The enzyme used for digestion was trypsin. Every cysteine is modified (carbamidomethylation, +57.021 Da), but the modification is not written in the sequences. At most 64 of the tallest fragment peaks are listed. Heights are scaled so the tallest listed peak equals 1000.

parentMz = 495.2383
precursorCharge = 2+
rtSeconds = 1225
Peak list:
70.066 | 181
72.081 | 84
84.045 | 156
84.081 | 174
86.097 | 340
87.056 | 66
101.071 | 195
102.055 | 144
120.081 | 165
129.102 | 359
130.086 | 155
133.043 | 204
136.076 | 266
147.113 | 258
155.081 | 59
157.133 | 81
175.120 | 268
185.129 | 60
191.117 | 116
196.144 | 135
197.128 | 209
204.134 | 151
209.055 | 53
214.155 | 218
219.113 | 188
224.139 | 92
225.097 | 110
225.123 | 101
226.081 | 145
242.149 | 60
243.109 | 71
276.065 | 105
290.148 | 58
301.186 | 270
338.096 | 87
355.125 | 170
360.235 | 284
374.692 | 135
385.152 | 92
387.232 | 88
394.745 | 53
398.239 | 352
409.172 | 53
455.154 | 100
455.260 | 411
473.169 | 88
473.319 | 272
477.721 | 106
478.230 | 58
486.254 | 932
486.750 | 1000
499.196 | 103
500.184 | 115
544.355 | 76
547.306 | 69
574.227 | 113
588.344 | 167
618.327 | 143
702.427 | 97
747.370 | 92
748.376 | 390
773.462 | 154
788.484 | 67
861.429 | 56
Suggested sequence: QNEYGPPGK
Confidence: 99%
Modified residues: none
Chemical formula: C43H64N12O15
Mass error: +0.6 ppm
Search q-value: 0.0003
Organism: Homo sapiens
Measured neutral mass: 988.462 Da
Residues the ladder does not order: Q1-N2
Assignments:
  455.260 y5+
  129.102 y1-H2O+
  398.239 y4+
  301.186 y3+
  136.076 immonium Y
  147.113 y1+
  101.071 a1+
  70.066 immonium P
  84.081 immonium K-NH3
  355.125 b3-NH3+
  84.045 immonium E-H2O
  130.086 y1-NH3+
  204.134 y2+
  226.081 b2-NH3+
  102.055 immonium E
  618.327 y6+
  574.227 b5-H2O+
  225.097 b2-H2O+
  747.370 y7+
  243.109 b2+
  87.056 immonium N
Apparently also in the isolation window: QLCDIGKR/2 at m/z 495.26, with y1+ 175.120, b2+ 242.149, y3+ 360.235, y4+ 473.319, y5+ 588.344, y6+ 748.376